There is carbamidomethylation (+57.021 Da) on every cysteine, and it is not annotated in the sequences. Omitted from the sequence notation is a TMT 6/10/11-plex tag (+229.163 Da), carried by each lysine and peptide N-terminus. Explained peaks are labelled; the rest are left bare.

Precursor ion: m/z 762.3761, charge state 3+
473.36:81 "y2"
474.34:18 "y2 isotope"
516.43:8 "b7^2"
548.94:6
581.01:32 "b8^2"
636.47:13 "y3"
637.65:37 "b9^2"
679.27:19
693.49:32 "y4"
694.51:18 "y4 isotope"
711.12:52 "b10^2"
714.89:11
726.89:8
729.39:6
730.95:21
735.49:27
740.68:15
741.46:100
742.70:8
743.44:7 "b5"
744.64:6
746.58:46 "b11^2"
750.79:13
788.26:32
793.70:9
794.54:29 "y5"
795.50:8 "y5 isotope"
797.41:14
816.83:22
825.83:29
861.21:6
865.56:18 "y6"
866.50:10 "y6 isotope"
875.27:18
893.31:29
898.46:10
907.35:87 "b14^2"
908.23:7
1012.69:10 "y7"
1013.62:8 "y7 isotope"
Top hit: AASM(+15.99)HCQELM(+15.99)ATGYPK
Conf.: 99%
Modifications: oxidation on M4 and oxidation on M10
Molecular formula: C91[13C]8H159N23[15N]2O30S3
Theoretical neutral mass: 2284.1056 Da
Mass error: +0.4 ppm
Explained intensity: 55%
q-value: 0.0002
Order taken from the database: A1-H5, C6-Q7, P15-K16

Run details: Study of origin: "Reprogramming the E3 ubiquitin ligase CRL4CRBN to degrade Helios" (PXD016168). The biological source of the sample is Homo sapiens. Recorded for this sample: run type: fraction series; strain: Jurkat; material: cells; health: T-cell acute lymphoblastic leukemia cell line; time: 4 hours; tmt channels: vehicle (DMSO) x3, ALV1 1 µM, ALV2 1 µM; fraction: 15. The sample was digested using trypsin. The spectra come from Orbitrap Fusion Lumos, and fragmentation was by CID. Fragments were measured at unit resolution, so match them within 0.5 m/z.